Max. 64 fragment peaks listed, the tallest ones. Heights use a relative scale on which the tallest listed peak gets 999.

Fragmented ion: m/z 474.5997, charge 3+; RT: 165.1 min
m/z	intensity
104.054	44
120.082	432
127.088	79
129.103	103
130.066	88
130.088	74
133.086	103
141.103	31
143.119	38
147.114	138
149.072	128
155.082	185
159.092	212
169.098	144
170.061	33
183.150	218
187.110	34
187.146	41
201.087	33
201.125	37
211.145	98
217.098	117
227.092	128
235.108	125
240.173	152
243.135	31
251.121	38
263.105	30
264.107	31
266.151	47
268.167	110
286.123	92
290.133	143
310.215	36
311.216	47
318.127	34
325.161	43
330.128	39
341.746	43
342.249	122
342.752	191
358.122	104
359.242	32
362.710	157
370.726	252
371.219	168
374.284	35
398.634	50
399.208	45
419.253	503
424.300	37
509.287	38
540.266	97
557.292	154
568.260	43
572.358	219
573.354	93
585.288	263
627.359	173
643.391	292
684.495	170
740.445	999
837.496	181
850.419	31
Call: WMGPIPPAVNARL (99%)
PTMs: none | Chemical formula: C66H104N18O15S | Monoisotopic mass: 1420.7649 Da | Error: +8.7 ppm | Explained intensity: 45% | Backbone bonds with an ion: 6 of 12 | Protein's organism: Homo sapiens | Measured neutral mass: 1420.777 Da | Residues whose order the peaks leave open: W1-M2, G3-I5, V9-N10, A11-L13
What each peak is: 104.054: imm(M) | 159.092: imm(W) | 266.151: int(PPA) | 268.167: int(GPI) | 286.123: int(MGP) | 290.133: a2 | 318.127: b2 | 359.242: y3 | 370.726: y7^2 | 399.208: int(MGPI) | 419.253: y8^2 | 557.292: a5 | 572.358: y5 | 585.288: b5 | 643.391: y6 | 740.445: y7 | 837.496: y8

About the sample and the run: organism=Homo sapiens. Sample details: method: Q Exactive, LC-MS/MS. Fragmented using HCD.